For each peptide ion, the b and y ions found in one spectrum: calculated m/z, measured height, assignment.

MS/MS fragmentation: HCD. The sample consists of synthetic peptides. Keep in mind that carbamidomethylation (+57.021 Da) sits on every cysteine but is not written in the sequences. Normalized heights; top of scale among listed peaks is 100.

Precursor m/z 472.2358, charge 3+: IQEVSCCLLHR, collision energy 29
```text
156.593:1% "y2^2"
175.119:44% "y1"
242.150:40% "b2"
312.178:63% "y2"
349.692:5% "y5^2"
371.193:10% "b3"
425.262:64% "y3"
429.707:27% "y6^2"
470.261:4% "b4"
473.223:100% "y7^2"
522.758:41% "y8^2"
538.346:34% "y4"
557.293:1% "b5"
587.279:74% "y9^2"
651.308:26% "y10^2"
698.377:49% "y5"
858.407:34% "y6"
945.439:97% "y7"
1044.508:21% "y8"
```

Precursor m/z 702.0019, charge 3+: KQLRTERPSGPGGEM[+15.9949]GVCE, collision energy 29
```text
148.060:14% "y1"
308.091:100% "y2"
407.159:2% "y3"
456.772:1% "b7^2"
577.325:1% "b10^2"
654.363:3% "b12^2"
682.873:3% "b13^2"
747.395:23% "b14^2"
756.436:1% "b6"
820.912:17% "b15^2"
849.423:52% "b16^2"
898.957:86% "b17^2"
978.973:3% "b18^2"
988.452:1% "y18^2"
```

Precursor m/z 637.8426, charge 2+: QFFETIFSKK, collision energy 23
```text
147.113:17% "y1"
275.208:6% "y2"
276.134:49% "b2"
362.240:17% "y3"
423.203:12% "b3"
426.745:2% "y7^2"
500.279:16% "y8^2"
509.308:26% "y4"
552.245:7% "b4"
564.790:4% "b9^2"
573.813:18% "y9^2"
622.392:17% "y5"
653.293:3% "b5"
723.440:38% "y6"
766.377:4% "b6"
852.483:36% "y7"
913.445:2% "b7"
999.551:100% "y8"
1128.572:4% "b9"
1146.619:10% "y9"
```

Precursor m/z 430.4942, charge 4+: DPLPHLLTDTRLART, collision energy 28
```text
213.087:6% "b2"
308.698:8% "y5^2"
326.171:2% "b3"
359.222:100% "y6^2"
416.735:2% "y7^2"
432.918:21% "y11^3"
444.253:5% "b8^2"
460.288:1% "y4"
465.269:58% "y12^3"
467.259:14% "y8^2"
502.963:10% "y13^3"
523.801:23% "y9^2"
535.314:3% "y14^3"
560.283:2% "b5"
580.343:21% "y10^2"
648.873:8% "y11^2"
697.399:7% "y12^2"
```